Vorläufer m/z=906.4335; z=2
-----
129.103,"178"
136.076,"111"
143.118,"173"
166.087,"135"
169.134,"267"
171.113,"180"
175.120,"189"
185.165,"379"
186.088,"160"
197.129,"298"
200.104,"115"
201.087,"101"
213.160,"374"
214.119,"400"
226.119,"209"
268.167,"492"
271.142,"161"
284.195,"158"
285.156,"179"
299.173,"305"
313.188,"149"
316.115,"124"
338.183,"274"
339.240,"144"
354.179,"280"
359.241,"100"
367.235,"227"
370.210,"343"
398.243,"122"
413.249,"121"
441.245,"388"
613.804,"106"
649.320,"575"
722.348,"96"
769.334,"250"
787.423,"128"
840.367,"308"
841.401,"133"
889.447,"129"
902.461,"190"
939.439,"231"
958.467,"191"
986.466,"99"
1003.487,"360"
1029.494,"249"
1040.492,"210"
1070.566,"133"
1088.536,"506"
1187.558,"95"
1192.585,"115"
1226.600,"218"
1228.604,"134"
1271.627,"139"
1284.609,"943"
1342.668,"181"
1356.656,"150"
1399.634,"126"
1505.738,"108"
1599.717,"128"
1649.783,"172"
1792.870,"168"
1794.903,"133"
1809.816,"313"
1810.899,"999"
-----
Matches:
- IVAEDPFTVAGVC[Carbamidomethyl]DYR | 0.99
Modifications: carbamidomethylation on C13
Mass error: -2.0 ppm
Matched intensity: 26%
Backbone bonds with an ion: 11 of 15
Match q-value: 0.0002
Source protein: YciI-like protein (SRIMR7_06095, A0ABY3YWJ1)
Taxon: Streptomyces rimosus
Order not fixed by the main ion series: I1-V2, G11-D14
Annotation:
-----
129.103,"178" [none]
136.076,"111" [imm(Y)]
143.118,"173" [none]
166.087,"135" [none]
169.134,"267" [none]
171.113,"180" [none]
175.120,"189" [y(1)]
185.165,"379" [a(2)]
186.088,"160" [none]
197.129,"298" [none]
200.104,"115" [none]
201.087,"101" [none]
213.160,"374" [b(2)]
214.119,"400" [none]
226.119,"209" [none]
268.167,"492" [none]
271.142,"161" [none]
284.195,"158" [b(3)]
285.156,"179" [none]
299.173,"305" [none]
313.188,"149" [none]
316.115,"124" [internal AED]
338.183,"274" [y(2)]
339.240,"144" [none]
354.179,"280" [none]
359.241,"100" [none]
367.235,"227" [none]
370.210,"343" [none]
398.243,"122" [none]
413.249,"121" [none]
441.245,"388" [none]
613.804,"106" [none]
649.320,"575" [none]
722.348,"96" [none]
769.334,"250" [y(6)]
787.423,"128" [none]
840.367,"308" [y(7)]
841.401,"133" [none]
889.447,"129" [none]
902.461,"190" [none]
939.439,"231" [y(8)]
958.467,"191" [none]
986.466,"99" [none]
1003.487,"360" [none]
1029.494,"249" [none]
1040.492,"210" [y(9)]
1070.566,"133" [none]
1088.536,"506" [none]
1187.558,"95" [y(10)]
1192.585,"115" [none]
1226.600,"218" [none]
1228.604,"134" [none]
1271.627,"139" [none]
1284.609,"943" [y(11)]
1342.668,"181" [none]
1356.656,"150" [none]
1399.634,"126" [y(12)]
1505.738,"108" [none]
1599.717,"128" [y(14)]
1649.783,"172" [none]
1792.870,"168" [none]
1794.903,"133" [none]
1809.816,"313" [none]
1810.899,"999" [none]
-----

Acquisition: Sample origin: Streptomyces rimosus subsp. rimosus. Multi-omics comparison of wild-type Streptomyces rimosus with a classical-mutagenesis oxytetracycline hyperproducer, and a derivative in which the oxytetracycline cluster was deleted, grown in mannitol minimal medium. Label-free proteomes were taken during the oxytetracycline production phase (24 h) in biological triplicates. The runs here are MaxQuant peak-list partitions that each contain spectra from all samples. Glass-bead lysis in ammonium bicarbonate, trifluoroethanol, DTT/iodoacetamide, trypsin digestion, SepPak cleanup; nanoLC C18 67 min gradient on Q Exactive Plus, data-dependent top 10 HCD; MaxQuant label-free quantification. Sample details: material: cells. Digest: trypsin. Fragment peaks have been charge-reduced to 1+ wherever their charge could be determined.